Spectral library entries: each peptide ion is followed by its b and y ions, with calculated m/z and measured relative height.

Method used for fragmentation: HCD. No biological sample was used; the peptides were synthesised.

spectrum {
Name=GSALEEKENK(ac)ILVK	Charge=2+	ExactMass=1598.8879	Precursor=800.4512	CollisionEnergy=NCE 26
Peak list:
m/z:147.113; int:75.0; id:y1
m/z:216.098; int:25.0; id:b3
m/z:246.181; int:95.0; id:y2
m/z:329.182; int:25.0; id:b4
m/z:359.265; int:66.0; id:y3
m/z:458.225; int:15.0; id:b5
m/z:564.780; int:100.0; id:b10 2+
m/z:571.843; int:14.0; id:y9 2+
m/z:587.267; int:11.0; id:b6
m/z:621.322; int:54.0; id:b11 2+
m/z:636.364; int:12.0; id:y10 2+
m/z:677.864; int:25.0; id:b12 2+
m/z:692.906; int:14.0; id:y11 2+
m/z:715.362; int:12.0; id:b7
m/z:727.398; int:10.0; id:b13 2+
m/z:728.424; int:32.0; id:y12 2+
m/z:756.498; int:8.0; id:y6
m/z:771.940; int:12.0; id:y13 2+
m/z:844.405; int:11.0; id:b8
m/z:885.540; int:37.0; id:y7
m/z:958.448; int:8.0; id:b9
m/z:1013.635; int:43.0; id:y8
m/z:1128.553; int:24.0; id:b10
m/z:1142.678; int:51.0; id:y9
m/z:1241.637; int:66.0; id:b11
m/z:1271.721; int:49.0; id:y10
m/z:1354.721; int:44.0; id:b12
m/z:1453.790; int:37.0; id:b13
}

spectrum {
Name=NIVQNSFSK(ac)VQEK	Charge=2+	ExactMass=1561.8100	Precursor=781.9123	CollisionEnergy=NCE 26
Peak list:
m/z:147.113; int:5.0; id:y1
m/z:228.134; int:100.0; id:b2
m/z:276.155; int:9.0; id:y2
m/z:327.203; int:41.0; id:b3
m/z:404.214; int:18.0; id:y3
m/z:455.261; int:6.0; id:b4
m/z:503.282; int:18.0; id:y4
m/z:569.304; int:5.0; id:b5
m/z:618.815; int:9.0; id:y10 2+
m/z:656.336; int:6.0; id:b6
m/z:668.349; int:24.0; id:y11 2+
m/z:673.388; int:9.0; id:y5
m/z:724.891; int:1.0; id:y12 2+
m/z:760.420; int:29.0; id:y6
m/z:803.405; int:2.0; id:b7
m/z:907.488; int:28.0; id:y7
m/z:994.520; int:35.0; id:y8
m/z:1108.563; int:76.0; id:y9
m/z:1159.611; int:3.0; id:b10
m/z:1236.622; int:68.0; id:y10
m/z:1335.690; int:55.0; id:y11
}

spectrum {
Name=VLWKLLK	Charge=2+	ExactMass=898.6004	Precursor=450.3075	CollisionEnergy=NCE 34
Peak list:
m/z:147.113; int:24.0; id:y1
m/z:213.160; int:16.0; id:b2
m/z:260.197; int:13.0; id:y2
m/z:344.231; int:7.0; id:y5 2+
m/z:373.281; int:33.0; id:y3
m/z:399.239; int:2.0; id:b3
m/z:400.773; int:19.0; id:y6 2+
m/z:501.376; int:28.0; id:y4
m/z:527.334; int:2.0; id:b4
m/z:640.418; int:6.0; id:b5
m/z:687.455; int:100.0; id:y5
m/z:753.502; int:2.0; id:b6
m/z:800.539; int:35.0; id:y6
}

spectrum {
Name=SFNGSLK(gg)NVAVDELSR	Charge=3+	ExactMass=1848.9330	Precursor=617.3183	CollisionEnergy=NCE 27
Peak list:
m/z:175.119; int:8.0; id:y1
m/z:235.108; int:25.0; id:b2
m/z:262.151; int:6.0; id:y2
m/z:349.151; int:5.0; id:b3
m/z:359.690; int:7.0; id:y6 2+
m/z:375.235; int:7.0; id:y3
m/z:481.738; int:8.0; id:b8 2+
m/z:504.278; int:22.0; id:y4
m/z:531.272; int:6.0; id:b9 2+
m/z:606.288; int:4.0; id:b6
m/z:619.305; int:76.0; id:y5
m/z:622.833; int:11.0; id:y10 2+
m/z:679.375; int:8.0; id:y11 2+
m/z:718.373; int:83.0; id:y6
m/z:722.891; int:7.0; id:y12 2+
m/z:751.402; int:15.0; id:y13 2+
m/z:789.410; int:100.0; id:y7
m/z:808.424; int:48.0; id:y14 2+
m/z:848.426; int:8.0; id:b7
m/z:888.479; int:15.0; id:y8
m/z:962.469; int:11.0; id:b8
m/z:1002.521; int:23.0; id:y9
m/z:1061.537; int:6.0; id:b9
m/z:1132.575; int:7.0; id:b10
}

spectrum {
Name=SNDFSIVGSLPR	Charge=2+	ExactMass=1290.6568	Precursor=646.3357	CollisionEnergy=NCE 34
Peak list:
m/z:175.119; int:6.0; id:y1
m/z:202.082; int:35.0; id:b2
m/z:272.172; int:23.0; id:y2
m/z:317.109; int:70.0; id:b3
m/z:385.256; int:9.0; id:y3
m/z:464.178; int:7.0; id:b4
m/z:472.288; int:12.0; id:y4
m/z:529.309; int:94.0; id:y5
m/z:551.210; int:5.0; id:b5
m/z:628.378; int:100.0; id:y6
m/z:664.294; int:2.0; id:b6
m/z:741.462; int:42.0; id:y7
m/z:828.494; int:77.0; id:y8
m/z:975.562; int:25.0; id:y9
m/z:1090.589; int:20.0; id:y10
}

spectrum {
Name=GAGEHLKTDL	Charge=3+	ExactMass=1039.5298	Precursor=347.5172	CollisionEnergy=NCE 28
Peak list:
m/z:129.066; int:27.0; id:b2
m/z:132.102; int:19.0; id:y1
m/z:247.129; int:12.0; id:y2
m/z:348.177; int:4.0; id:y3
m/z:363.711; int:70.0; id:y6 2+
m/z:428.232; int:6.0; id:y7 2+
m/z:456.743; int:100.0; id:y8 2+
m/z:476.271; int:18.0; id:y4
m/z:492.261; int:14.0; id:y9 2+
m/z:589.356; int:18.0; id:y5
m/z:726.414; int:10.0; id:y6
}